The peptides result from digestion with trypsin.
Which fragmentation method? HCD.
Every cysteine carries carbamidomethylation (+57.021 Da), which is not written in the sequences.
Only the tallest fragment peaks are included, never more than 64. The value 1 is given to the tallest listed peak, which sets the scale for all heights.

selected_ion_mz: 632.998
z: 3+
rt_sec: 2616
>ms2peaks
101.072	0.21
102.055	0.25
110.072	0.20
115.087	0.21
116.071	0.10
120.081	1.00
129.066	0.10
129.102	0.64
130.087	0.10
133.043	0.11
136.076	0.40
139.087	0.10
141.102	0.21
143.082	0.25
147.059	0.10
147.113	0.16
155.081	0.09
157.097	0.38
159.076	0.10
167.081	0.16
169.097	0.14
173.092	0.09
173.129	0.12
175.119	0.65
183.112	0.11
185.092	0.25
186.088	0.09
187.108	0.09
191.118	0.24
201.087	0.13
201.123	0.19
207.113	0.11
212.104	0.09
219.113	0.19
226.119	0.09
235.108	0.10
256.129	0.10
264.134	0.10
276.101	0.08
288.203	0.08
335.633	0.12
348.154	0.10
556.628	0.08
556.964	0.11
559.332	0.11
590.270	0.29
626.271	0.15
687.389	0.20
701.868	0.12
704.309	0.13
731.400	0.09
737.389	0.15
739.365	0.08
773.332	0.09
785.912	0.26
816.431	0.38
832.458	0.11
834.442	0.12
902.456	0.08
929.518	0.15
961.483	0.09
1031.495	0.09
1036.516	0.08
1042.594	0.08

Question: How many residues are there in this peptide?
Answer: Residue count: 18.

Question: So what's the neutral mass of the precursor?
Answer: It comes to 1895.972 Da, via (m/z − 1.00728) × 3.

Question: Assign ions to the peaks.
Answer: 175.119 y1, 816.431 y6, 785.912 y14²⁺, 102.055 immonium E, 143.082 b2, 115.087 a2, 101.072 immonium Q, 687.389 y5, 737.389 y13²⁺, 929.518 y7, 834.442 y15²⁺, 701.868 y12²⁺, 556.964 y15³⁺ isotope, 559.332 y4, 256.129 internal ASP, 212.104 b3-H2O, 556.628 y15³⁺, 1042.594 y8

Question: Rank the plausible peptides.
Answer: AASPPASASDLIEQQQKR, probability 99%